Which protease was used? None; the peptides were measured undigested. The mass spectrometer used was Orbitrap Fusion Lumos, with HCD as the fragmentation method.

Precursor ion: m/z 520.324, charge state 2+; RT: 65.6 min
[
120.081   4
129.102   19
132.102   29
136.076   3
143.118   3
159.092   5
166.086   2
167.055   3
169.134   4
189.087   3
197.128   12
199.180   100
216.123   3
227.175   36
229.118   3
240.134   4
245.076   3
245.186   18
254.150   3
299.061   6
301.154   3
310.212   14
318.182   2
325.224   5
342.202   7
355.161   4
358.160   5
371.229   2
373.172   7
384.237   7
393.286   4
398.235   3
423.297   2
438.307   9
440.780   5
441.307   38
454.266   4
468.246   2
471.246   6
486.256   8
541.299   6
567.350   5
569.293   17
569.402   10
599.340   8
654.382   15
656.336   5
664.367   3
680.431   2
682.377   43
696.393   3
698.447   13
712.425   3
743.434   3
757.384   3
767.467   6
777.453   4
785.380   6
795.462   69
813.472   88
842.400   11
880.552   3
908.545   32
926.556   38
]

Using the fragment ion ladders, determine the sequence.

The precursor is at m/z 520.324, its charge is 2+, and its neutral mass is 1038.633 Da.

From a start of water plus a proton (19.018), the y ions read from the C-terminal end:
y1 132.102: +113.084 = L/I
y2 245.186: +113.084 = L/I
y4 441.307: +196.121 = a gap that fits P + V (order open)
y5 569.402: +128.095 = K
y6 698.447: +129.045 = E
y7 813.472: +115.025 = D
y8 926.556: +113.084 = L/I
MH+ exceeds the last y ion by 113.08, corresponding to L/I

b series, N-terminal residue first, counted from a proton (1.007):
b2 227.175: +226.168 = possibly L/I + L/I
b3 342.202: +115.027 = D
b4 471.246: +129.044 = E
b5 599.340: +128.094 = K
b6 696.393: +97.053 = P
b7 795.462: +99.069 = V
b8 908.545: +113.083 = L/I
MH+ less water exceeds the last b ion by 113.09, corresponding to L/I

Result: ILDEKPVII, 1038.632 Da (calculated). These steps cannot tell L from I.

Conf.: 0.99
Annotation:
- 132.102: y_1
- 169.134: internal PV-CO
- 197.128: internal PV
- 199.180: a_2
- 227.175: b_2
- 229.118: internal LD
- 245.076: internal DE
- 245.186: y_2
- 310.212: internal PVI
- 325.224: internal KPV
- 342.202: b_3
- 355.161: internal DEK-H2O
- 358.160: internal LDE
- 373.172: internal DEK
- 398.235: b_7 2+
- 423.297: y_4-H2O
- 438.307: internal KPVI
- 441.307: y_4
- 454.266: internal EKPV
- 471.246: b_4
- 486.256: internal LDEK
- 569.402: y_5
- 599.340: b_5
- 680.431: y_6-H2O
- 696.393: b_6
- 698.447: y_6
- 767.467: a_7
- 777.453: b_7-H2O
- 795.462: b_7
- 813.472: y_7
- 880.552: a_8
- 908.545: b_8
- 926.556: y_8